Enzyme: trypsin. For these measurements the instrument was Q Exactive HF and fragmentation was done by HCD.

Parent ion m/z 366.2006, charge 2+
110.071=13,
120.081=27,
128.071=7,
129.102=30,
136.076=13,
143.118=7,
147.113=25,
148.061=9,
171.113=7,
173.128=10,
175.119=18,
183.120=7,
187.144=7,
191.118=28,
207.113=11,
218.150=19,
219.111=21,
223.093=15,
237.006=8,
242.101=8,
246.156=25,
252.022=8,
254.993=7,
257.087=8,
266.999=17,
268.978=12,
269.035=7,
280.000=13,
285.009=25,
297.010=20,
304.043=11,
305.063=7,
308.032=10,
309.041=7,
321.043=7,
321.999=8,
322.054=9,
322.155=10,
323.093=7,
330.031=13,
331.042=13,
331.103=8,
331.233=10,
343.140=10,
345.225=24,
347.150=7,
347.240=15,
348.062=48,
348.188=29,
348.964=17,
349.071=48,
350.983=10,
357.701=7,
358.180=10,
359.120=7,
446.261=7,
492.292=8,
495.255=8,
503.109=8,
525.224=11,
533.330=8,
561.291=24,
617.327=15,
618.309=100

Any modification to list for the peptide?
None to report.

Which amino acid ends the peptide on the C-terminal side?
Lysine, K.

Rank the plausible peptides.
IGDDIAK
Estimated probability: 0.99

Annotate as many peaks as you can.
mz,ion
129.102,y1-H2O
143.118,a2
147.113,y1
171.113,b2
218.150,y2
331.233,y3
446.261,y4
561.291,y5
618.309,y6

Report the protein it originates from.
Large ribosomal subunit protein uL11 (RpL12, Q4V5X9), residues 184 to 190.